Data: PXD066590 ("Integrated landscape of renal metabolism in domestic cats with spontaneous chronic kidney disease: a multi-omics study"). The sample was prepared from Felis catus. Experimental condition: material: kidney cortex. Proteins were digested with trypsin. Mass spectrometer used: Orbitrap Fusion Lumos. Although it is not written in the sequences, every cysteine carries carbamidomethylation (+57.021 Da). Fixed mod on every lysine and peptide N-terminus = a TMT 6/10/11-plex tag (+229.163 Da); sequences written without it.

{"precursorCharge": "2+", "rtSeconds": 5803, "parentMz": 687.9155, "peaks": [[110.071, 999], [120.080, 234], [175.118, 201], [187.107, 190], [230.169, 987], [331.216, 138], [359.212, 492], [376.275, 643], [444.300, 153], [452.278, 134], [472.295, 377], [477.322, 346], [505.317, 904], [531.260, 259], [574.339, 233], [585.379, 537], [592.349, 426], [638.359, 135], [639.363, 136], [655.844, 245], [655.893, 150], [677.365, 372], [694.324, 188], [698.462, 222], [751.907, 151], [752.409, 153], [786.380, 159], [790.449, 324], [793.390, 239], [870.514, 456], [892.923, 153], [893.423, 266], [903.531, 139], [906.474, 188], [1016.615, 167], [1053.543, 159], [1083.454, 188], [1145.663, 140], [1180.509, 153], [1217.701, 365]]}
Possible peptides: {"ELLIGN[Deamidated]EK": "almost certain, 99%"}
Molecular formula: C56[13C]8H109N11[15N]2O19
Backbone bonds with an ion: 6 of 7
Protein: Fibrinogen alpha chain (FGA, A0ABI7Z0H7)
Residues: 485-492
Protein's organism: Felis catus
Measured neutral mass: 1373.816 Da
Peaks accounted for: 230.169 -> intact tag, 505.317 -> y2, 376.275 -> y1, 585.379 -> b3, 359.212 -> b1, 870.514 -> b6, 472.295 -> b2, 677.365 -> y4, 790.449 -> y5, 698.462 -> b4, 1016.615 -> y7, 444.300 -> a2, 903.531 -> y6, 331.216 -> a1